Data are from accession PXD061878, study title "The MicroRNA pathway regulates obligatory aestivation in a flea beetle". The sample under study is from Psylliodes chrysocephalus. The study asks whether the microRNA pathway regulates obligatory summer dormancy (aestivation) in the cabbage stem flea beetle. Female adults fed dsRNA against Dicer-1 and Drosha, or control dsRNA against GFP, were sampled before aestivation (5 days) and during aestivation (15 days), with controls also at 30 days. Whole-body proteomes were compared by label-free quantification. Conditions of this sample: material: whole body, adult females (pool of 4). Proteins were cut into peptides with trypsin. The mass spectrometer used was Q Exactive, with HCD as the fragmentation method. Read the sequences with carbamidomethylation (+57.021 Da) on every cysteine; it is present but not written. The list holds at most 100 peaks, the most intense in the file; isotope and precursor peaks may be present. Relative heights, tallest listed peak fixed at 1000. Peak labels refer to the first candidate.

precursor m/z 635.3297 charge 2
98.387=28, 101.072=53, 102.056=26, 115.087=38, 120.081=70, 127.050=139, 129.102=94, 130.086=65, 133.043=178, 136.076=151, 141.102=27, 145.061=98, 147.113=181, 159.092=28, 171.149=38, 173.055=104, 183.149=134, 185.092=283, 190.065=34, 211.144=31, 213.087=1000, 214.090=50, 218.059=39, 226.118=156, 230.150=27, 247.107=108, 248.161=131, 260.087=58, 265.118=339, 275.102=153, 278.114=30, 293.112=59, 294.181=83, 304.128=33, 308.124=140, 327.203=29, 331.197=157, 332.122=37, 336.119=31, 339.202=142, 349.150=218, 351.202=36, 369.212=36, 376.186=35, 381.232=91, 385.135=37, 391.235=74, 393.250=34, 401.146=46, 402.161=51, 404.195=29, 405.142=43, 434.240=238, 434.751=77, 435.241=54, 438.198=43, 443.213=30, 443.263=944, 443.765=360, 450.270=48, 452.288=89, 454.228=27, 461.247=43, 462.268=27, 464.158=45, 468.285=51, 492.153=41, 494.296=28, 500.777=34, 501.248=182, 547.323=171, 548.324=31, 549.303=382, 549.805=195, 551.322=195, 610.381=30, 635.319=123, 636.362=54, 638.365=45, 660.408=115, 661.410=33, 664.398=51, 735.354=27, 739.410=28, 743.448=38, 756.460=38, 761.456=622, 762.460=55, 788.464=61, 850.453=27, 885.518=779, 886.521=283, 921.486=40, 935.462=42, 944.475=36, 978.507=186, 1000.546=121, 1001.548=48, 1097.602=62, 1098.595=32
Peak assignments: y1 at 147.113, y2 at 248.161, y3 at 434.240, y4 at 547.323, y5 at 660.408, y6 at 788.464, y7 at 885.518, y7^2 at 443.263, y8 at 1000.546, y8^2 at 500.777, y9 at 1097.602, y9^2 at 549.303, b2 at 173.055, b4 at 385.135, y1-H2O at 129.102, y1-NH3 at 130.086, y2-H2O at 230.150, y7-NH3^2 at 434.751, a2 at 145.061, internal PQI at 339.202, internal PDPQ at 438.198, internal PQII at 452.288, internal DPQI at 454.228, internal PQIIW at 638.365, internal PQIIWT at 739.410, immonium Q at 101.072, immonium W at 159.092, y3 13C at 435.241, y7^2 13C at 443.765, y4 13C at 548.324, y9^2 13C at 549.805, y5 13C at 661.410, y7 13C at 886.521, y8 13C at 1001.548
Sequence: GDPDPQIIWTK (confidence 99%)
Modified residues: none
Molecular formula: C58H88N14O18
Matched intensity: 44%
Bonds covered: 9 of 10
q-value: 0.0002
Species: Psylliodes chrysocephalus
Looks chimeric with: EYGCPIGTVFK, charge 2, m/z 635.81; its peaks: b2 at 293.112, y2 at 294.181, y3 at 393.250, y4 at 494.296, y5 at 551.322, y6 at 664.398, y7 at 761.456, y8 at 921.486, y9 at 978.507